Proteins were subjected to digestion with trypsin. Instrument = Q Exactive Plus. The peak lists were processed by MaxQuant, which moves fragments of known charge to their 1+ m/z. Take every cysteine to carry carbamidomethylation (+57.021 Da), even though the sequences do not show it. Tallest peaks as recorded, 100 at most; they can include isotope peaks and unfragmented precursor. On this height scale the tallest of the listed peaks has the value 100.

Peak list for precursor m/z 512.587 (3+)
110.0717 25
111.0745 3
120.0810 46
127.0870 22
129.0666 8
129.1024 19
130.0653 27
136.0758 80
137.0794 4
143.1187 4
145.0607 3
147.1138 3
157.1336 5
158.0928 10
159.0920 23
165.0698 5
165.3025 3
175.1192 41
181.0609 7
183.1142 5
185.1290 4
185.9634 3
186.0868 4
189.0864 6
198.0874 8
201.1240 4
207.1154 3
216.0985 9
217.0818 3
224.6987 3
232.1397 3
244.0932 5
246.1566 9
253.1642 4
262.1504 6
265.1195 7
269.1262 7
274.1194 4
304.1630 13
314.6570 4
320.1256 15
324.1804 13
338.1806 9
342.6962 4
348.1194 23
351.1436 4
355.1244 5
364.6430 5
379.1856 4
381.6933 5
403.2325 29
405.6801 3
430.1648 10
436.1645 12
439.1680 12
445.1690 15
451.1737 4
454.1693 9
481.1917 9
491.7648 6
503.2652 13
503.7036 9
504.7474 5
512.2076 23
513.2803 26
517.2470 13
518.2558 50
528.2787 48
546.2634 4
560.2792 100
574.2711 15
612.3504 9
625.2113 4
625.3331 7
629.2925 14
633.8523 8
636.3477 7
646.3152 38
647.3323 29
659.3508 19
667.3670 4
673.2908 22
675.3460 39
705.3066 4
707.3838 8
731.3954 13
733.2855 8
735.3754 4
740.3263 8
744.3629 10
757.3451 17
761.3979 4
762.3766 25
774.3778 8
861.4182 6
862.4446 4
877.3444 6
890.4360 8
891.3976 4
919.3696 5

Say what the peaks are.
y1 +R = 175.1192 | y2 +E = 304.1630 | y3 +V = 403.2325 | y4 +D = 518.2558 | y5 +Q = 646.3152 | y6 +Q = 774.3778 | y7 +S = 861.4182 | y8 2+ +F = 504.7474 | b4 = 528.2787 | b5 +F = 675.3460 | b5 2+ = 338.1806 | b6 +S = 762.3766 | b6 2+ = 381.6933 | b7 +Q = 890.4360 | y1-NH3 = 158.0928 | y5-NH3 = 629.2925 | y5-H2O 2+ = 314.6570 | y6-NH3 = 757.3451 | y6-NH3 2+ = 379.1856 | b2-NH3 = 253.1642 | b2-NH3 2+ = 127.0870 | b6-H2O = 744.3629 | a7 = 862.4446 | immonium F = 120.0810

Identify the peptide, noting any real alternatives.
* LREEFSQQDVER, probability 0.99

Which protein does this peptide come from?
Chromosome partitioning protein ParA (ALP65_00412, A0A0C6EQT6), residues 405 to 416 (other genes whose proteins hold it: 6).

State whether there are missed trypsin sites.
The number of missed sites is 1: after R2.

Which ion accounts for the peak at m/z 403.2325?
m/z 403.2325 corresponds to y3, i.e. the last 3 residues (VER), charge 1+.